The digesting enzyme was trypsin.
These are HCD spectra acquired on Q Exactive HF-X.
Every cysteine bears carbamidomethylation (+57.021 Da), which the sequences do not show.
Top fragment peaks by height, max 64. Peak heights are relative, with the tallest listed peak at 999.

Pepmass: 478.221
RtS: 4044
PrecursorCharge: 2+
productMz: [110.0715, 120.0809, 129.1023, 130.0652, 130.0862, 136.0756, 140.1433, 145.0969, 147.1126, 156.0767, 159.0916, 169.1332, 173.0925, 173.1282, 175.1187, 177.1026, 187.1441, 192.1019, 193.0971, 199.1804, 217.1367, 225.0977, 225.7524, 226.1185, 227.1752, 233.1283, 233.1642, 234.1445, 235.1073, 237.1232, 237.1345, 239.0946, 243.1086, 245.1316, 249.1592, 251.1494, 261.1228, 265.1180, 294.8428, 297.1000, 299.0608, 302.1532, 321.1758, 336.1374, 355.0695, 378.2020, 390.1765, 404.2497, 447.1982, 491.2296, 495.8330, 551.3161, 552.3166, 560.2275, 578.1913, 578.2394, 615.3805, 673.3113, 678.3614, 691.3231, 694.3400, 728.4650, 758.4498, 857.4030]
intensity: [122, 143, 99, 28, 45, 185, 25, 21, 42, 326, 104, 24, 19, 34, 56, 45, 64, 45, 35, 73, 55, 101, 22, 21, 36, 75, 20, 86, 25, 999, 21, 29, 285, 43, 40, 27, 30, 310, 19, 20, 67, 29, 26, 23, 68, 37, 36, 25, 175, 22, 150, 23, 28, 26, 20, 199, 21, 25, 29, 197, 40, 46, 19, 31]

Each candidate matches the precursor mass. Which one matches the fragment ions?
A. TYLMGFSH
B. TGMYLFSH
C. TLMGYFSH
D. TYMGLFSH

A
Count of matched b and y ions: 8 for A, 3 for B, 3 for C and 5 for D.

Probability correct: 0.99
Peak labels: a2 (237.1232); y1 (156.0767); b2 (265.1180); y2 (243.1086); y5 (578.2394); y6 (691.3231); immonium Y (136.0756); y4 (447.1982); immonium F (120.0809); immonium H (110.0715); y2-H2O (225.0977); LM-CO internal (217.1367); LM internal (245.1316); b3 (378.2020); y3 (390.1765); LMG internal (302.1532); y5-H2O (560.2275); FS internal (235.1073); y6-H2O (673.3113); MGF internal (336.1374); b4-H2O (491.2296)